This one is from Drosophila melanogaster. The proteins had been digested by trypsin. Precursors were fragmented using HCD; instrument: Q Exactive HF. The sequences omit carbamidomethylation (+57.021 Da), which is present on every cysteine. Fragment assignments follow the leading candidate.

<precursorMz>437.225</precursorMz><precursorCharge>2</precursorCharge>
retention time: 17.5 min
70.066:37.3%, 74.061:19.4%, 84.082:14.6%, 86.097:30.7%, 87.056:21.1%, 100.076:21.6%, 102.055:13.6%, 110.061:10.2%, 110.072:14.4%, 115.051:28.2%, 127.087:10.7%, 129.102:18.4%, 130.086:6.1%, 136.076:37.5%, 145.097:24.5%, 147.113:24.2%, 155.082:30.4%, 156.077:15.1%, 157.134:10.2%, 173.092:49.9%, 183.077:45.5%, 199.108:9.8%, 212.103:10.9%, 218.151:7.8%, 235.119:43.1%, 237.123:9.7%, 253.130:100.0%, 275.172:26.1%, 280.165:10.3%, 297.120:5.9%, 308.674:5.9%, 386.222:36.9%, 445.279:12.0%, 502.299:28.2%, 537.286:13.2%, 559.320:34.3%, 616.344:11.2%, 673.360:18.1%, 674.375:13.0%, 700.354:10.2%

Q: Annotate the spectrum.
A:
147.113 → y1 +K
218.151 → y2 +A
275.172 → y3 +G
445.279 → y5 +GL
502.299 → y6 +G
559.320 → y7 +G
280.165 → y7++
616.344 → y8 +G
308.674 → y8++
673.360 → y9 +G
129.102 → y1-H2O
130.086 → y1-NH3
183.077 → b2-H2O
297.120 → b4-H2O
102.055 → a1
173.092 → a2
84.082 → immonium K-NH3
86.097 → immonium L/I

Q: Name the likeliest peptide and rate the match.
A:
* EAGGGGGLGAK (0.99)

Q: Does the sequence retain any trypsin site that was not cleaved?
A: No site was missed.